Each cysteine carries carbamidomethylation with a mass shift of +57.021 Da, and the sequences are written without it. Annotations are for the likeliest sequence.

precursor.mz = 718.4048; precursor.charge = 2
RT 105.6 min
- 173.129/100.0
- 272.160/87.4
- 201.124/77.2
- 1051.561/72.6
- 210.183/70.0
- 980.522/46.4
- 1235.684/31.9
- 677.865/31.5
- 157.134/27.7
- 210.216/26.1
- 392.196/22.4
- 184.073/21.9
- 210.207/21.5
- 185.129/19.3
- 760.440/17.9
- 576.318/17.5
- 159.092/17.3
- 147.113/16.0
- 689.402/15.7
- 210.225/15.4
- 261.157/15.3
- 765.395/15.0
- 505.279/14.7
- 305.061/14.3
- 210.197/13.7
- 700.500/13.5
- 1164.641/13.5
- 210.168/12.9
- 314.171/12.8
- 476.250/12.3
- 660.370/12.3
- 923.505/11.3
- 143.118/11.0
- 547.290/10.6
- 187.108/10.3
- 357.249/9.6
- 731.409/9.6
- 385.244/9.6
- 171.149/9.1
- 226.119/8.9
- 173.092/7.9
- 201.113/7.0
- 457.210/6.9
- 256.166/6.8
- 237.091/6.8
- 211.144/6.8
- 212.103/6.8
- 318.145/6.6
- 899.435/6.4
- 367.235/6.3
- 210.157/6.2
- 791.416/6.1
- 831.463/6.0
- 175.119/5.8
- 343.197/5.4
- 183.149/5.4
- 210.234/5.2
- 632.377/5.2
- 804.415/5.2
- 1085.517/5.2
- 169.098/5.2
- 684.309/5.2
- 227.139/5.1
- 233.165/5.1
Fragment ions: y1+ +K at 147.113, y2+ +N at 261.157, y3+ +M at 392.196, y4+ +L at 505.279, y5+ +A at 576.318, y6+ +L at 689.402, y7+ +A at 760.440, y8+ +Y at 923.505, y9+ +G at 980.522, y10+ +A at 1051.561, y11+ +I at 1164.641, y12+ +A at 1235.684, b2+ +TV at 201.124, b3+ +A at 272.160, b4+ +I at 385.244, b4-H2O+ at 367.235, a2+ at 173.129, a4+ at 357.249, internal-AI-CO at 157.134, internal-AI at 185.129, internal-AIA at 256.166
What it could be: {"TVAIAGYALALMNK": "secure"}
PTMs: none
Chemical formula: C65H110N16O18S
Theoretical neutral mass: 1434.7905 Da
Error: +3.2 ppm
From protein: Complement C3 (C3, P01027)
Observed mass: 1434.795 Da

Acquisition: Derived from Mus musculus. Experimental condition: material: cerebrospinal fluid. The proteins underwent trypsin digestion. The peptide ions were fragmented by HCD; the mass spectrometer was Q Exactive HF.